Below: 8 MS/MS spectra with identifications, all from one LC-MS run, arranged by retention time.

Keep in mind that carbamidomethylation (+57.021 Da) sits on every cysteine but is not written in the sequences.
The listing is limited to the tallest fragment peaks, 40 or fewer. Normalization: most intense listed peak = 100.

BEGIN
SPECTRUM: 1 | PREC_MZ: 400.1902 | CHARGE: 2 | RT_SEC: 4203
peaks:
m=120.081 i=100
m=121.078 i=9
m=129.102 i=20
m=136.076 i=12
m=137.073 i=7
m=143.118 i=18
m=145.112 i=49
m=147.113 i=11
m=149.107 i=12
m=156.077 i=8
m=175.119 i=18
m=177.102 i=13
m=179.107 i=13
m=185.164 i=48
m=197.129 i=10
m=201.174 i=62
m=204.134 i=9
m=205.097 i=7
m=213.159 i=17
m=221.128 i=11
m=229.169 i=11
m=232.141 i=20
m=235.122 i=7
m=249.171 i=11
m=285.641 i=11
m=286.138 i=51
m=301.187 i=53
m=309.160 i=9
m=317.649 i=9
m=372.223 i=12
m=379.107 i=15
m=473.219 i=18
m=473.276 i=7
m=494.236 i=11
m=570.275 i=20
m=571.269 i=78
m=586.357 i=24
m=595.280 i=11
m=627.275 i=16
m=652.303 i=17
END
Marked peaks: 175.119 [y1 +R] | 232.141 [y2 +G] | 494.236 [y4 +FD] | 595.280 [y5 +T] | 652.303 [y6 +G] | 205.097 [b2 +FG] | 317.649 [y6-H2O 2+] | 177.102 [a2] | 120.081 [immonium F]
Best hit: FGTFDGR - 98%

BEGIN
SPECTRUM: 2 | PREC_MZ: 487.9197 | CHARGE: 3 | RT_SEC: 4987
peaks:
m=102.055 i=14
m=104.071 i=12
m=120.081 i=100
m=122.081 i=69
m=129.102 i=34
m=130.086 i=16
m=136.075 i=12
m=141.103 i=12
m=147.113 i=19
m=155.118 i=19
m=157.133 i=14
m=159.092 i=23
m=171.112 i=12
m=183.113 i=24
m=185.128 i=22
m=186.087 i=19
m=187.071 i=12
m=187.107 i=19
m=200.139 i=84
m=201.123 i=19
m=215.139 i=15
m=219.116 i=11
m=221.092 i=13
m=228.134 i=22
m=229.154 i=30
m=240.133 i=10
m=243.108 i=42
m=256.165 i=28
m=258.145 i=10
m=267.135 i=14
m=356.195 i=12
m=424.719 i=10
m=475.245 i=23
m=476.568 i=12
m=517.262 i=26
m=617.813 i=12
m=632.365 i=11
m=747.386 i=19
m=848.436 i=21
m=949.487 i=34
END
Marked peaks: 147.113 [y1 +K] | 632.365 [y5] | 747.386 [y6 +D] | 848.436 [y7 +T] | 424.719 [y7 2+] | 949.487 [y8 +T] | 475.245 [y8 2+] | 617.813 [y11 2+ +ADV] | 228.134 [b2 +NL] | 129.102 [y1-H2O] | 130.086 [y1-NH3] | 200.139 [a2] | 102.055 [immonium E]
Best hit: NLADVTTDDELKK - 99%

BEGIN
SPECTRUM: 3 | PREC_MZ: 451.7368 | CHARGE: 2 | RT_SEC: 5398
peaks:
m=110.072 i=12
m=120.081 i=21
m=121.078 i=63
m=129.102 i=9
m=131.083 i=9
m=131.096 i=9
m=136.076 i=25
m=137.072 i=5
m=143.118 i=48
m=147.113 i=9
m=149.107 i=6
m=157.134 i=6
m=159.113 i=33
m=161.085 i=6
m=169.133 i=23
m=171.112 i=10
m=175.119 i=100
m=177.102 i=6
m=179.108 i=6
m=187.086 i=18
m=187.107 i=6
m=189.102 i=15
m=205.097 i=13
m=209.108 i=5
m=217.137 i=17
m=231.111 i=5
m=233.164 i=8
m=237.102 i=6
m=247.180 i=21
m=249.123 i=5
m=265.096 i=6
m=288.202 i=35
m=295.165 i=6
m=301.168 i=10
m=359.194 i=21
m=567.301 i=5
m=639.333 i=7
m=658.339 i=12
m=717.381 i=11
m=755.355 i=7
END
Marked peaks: 147.113 [y1 +K] | 359.194 [y3 +PD] | 658.339 [y6 +DLA] | 129.102 [y1-H2O] | 217.137 [a2]
Best hit: LMDLAPDK - 90%

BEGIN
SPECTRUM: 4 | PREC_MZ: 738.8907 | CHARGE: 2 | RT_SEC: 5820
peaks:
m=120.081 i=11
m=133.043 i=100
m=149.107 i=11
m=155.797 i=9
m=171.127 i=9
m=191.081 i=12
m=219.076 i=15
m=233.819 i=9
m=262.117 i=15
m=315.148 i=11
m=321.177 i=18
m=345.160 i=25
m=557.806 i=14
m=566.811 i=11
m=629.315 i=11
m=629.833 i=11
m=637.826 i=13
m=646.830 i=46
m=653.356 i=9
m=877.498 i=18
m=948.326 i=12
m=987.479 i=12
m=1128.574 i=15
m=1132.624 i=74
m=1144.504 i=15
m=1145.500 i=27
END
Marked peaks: 321.177 [y3 +SSK] | 877.498 [y9] | 1132.624 [y12 +PGT] | 566.811 [y12 2+] | 646.830 [y13 2+ +C] | 345.160 [b3 +LAC] | 557.806 [y12-H2O 2+] | 637.826 [y13-H2O 2+] | 133.043 [immonium C(cam)]
Best hit: LACPGTSSGVIISSK - 90%

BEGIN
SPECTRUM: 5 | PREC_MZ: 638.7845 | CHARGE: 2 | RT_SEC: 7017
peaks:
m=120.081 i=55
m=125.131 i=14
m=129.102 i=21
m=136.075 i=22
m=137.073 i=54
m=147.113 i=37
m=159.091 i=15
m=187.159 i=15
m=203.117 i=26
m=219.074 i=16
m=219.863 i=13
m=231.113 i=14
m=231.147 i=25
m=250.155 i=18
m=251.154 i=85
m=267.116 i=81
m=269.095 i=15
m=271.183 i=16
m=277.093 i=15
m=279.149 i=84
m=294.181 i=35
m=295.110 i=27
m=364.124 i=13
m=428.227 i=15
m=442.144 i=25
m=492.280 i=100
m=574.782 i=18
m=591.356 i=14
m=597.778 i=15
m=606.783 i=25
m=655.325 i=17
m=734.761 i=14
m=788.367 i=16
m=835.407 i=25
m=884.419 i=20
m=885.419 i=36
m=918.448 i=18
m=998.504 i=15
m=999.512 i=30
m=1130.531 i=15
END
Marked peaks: 147.113 [y1 +K] | 294.181 [y2 +F] | 492.280 [y4 +PT] | 591.356 [y5 +V] | 835.407 [y7 +ED] | 295.110 [b2 +M[Oxidation]F] | 442.144 [b3 +M[Oxidation]] | 129.102 [y1-H2O] | 918.448 [y8-CH4SO] | 231.113 [b2-CH4SO] | 267.116 [a2] | 606.783 [p-CH4SO 2+] | 120.081 [immonium F]
Best hit: M[Oxidation]FM[Oxidation]EDVPTFK - 99%

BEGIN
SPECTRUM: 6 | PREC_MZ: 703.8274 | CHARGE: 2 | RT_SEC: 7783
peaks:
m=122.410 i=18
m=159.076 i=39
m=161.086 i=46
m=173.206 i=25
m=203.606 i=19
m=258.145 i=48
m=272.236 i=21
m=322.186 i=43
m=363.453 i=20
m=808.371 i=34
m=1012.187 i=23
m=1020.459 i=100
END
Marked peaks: 322.186 [y2 +FR] | 808.371 [y6] | 1020.459 [y8 +PD] | 159.076 [b2 +TG] | 258.145 [b3 +V]
Best hit: TGVEPDLEEDFR - 90%

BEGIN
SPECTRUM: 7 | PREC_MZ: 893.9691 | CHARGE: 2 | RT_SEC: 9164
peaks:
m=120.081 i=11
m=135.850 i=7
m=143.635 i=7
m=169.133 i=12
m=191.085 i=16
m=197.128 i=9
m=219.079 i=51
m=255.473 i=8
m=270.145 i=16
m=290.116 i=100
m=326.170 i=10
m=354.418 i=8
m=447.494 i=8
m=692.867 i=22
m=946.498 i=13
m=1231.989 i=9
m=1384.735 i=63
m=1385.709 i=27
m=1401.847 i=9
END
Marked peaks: 1384.735 [y12] | 692.867 [y12 2+] | 219.079 [b2 +SM] | 290.116 [b3 +A] | 191.085 [a2] | 169.133 [PV-CO internal] | 197.128 [PV internal] | 326.170 [PVE internal]
Best hit: SMAIPVELTDQDQLVK - 90%

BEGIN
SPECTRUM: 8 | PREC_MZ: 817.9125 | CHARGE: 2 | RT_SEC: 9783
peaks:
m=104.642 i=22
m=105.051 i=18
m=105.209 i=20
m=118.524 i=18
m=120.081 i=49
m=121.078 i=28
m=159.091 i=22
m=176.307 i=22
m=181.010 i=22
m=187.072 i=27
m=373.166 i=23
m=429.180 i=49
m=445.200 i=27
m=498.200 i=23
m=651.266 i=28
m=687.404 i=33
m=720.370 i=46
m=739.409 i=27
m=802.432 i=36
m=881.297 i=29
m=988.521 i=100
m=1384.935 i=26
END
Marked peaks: 687.404 [y6] | 802.432 [y7 +D] | 988.521 [y8 +W] | 187.072 [b2 +EG] | 429.180 [b4-H2O] | 159.091 [immonium W]
Best hit: EGIM[Oxidation]SIWDQADIIK - 90%

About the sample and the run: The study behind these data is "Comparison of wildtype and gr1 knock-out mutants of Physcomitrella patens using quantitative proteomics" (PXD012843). Species of origin: Physcomitrium patens. Conditions of this sample: material: protonema; treatment: low light; mixed genotypes: wild type background (plastid roGFP2 sensor line) and gr1 knockout. Enzyme: trypsin. Fragment spectra were generated by HCD and measured on Q Exactive.